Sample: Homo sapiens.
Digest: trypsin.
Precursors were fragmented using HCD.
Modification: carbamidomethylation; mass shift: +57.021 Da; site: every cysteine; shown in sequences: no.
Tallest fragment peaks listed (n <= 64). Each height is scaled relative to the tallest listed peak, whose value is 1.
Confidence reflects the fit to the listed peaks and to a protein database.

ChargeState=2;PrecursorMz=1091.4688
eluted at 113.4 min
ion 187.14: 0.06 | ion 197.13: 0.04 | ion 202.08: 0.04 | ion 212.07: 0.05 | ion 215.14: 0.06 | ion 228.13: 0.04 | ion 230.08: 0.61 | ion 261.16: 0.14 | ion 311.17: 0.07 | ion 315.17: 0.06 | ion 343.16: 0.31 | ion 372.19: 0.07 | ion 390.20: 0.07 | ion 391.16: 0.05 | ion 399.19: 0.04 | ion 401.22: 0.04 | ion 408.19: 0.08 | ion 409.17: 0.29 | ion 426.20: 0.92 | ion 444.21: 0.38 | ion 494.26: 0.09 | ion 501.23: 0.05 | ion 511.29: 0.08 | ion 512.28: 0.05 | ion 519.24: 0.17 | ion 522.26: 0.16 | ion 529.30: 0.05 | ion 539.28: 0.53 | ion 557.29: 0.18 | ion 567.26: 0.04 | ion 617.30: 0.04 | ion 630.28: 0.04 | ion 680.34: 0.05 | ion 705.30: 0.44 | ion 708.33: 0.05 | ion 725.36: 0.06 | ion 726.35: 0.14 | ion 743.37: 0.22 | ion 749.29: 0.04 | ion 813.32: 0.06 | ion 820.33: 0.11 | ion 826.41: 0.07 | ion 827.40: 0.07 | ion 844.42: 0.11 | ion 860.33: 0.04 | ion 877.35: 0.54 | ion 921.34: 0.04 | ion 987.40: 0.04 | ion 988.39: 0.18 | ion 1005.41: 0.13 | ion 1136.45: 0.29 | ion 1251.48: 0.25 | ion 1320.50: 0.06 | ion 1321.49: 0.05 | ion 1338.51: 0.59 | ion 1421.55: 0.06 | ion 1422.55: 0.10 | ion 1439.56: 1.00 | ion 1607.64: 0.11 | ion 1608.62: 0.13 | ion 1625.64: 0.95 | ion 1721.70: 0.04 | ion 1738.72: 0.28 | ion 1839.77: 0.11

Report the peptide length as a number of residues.
A total of 19 residues.

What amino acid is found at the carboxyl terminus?
K, lysine.

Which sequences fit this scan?
DNLTLWTSDMQGDGEEQ[Deamidated]NK
Confidence: 95%
Next best: none found

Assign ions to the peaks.
| m/z | ion |
|---|---|
| 187.14 | internal LT-CO |
| 197.13 | internal LT-H2O |
| 202.08 | a2 |
| 212.07 | b2-H2O |
| 215.14 | internal LT |
| 228.13 | internal NL |
| 230.08 | b2 |
| 261.16 | y2 |
| 315.17 | a3 |
| 343.16 | b3 |
| 372.19 | y3-H2O |
| 390.20 | y3 |
| 401.22 | internal TLW |
| 426.20 | b4-H2O |
| 444.21 | b4 |
| 501.23 | y4-H2O |
| 519.24 | y4 |
| 539.28 | b5-H2O |
| 557.29 | b5 |
| 705.30 | y6 |
| 725.36 | b6-H2O |
| 726.35 | b6-NH3 |
| 743.37 | b6 |
| 813.32 | y14++ |
| 820.33 | y7 |
| 826.41 | b7-H2O |
| 844.42 | b7 |
| 860.33 | y8-NH3 |
| 877.35 | y8 |
| 987.40 | y9-H2O |
| 988.39 | y9-NH3 |
| 1005.41 | y9 |
| 1136.45 | y10 |
| 1251.48 | y11 |
| 1320.50 | y12-H2O |
| 1321.49 | y12-NH3 |
| 1338.51 | y12 |
| 1421.55 | y13-H2O |
| 1422.55 | y13-H2O iso1 |
| 1439.56 | y13 |
| 1607.64 | y14-H2O |
| 1608.62 | y14-NH3 |
| 1625.64 | y14 |
| 1721.70 | y15-NH3 |
| 1738.72 | y15 |
| 1839.77 | y16 |